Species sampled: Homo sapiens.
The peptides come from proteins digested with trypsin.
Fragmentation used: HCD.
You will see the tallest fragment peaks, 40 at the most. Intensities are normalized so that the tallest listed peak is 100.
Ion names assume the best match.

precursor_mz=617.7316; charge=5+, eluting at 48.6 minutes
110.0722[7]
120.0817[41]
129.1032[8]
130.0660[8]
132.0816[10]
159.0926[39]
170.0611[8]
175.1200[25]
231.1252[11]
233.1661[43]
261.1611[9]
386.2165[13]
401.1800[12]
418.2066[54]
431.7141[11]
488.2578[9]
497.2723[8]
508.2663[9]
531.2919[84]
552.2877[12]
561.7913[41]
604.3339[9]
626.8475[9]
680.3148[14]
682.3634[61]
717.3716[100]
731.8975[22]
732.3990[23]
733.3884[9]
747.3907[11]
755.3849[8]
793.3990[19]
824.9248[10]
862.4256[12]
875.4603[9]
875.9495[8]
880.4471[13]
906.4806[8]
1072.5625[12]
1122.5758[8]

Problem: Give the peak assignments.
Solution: 110.07 is immonium H, 120.08 is immonium F, 159.09 is immonium W, 175.12 is y1, 233.17 is a2, 261.16 is b2, 401.18 is y3-NH3, 418.21 is y3, 497.27 is b8++, 531.29 is y4, 561.79 is b9++, 682.36 is b11++, 717.37 is y5, 731.90 is b12++, 732.40 is b12++ M+1, 755.38 is y13++, 880.45 is b7, 1072.56 is y9, 1122.58 is b9

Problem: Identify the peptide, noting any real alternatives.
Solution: FIDNPRHIEIQVLGDKHGNALWLNER (confidence 99%)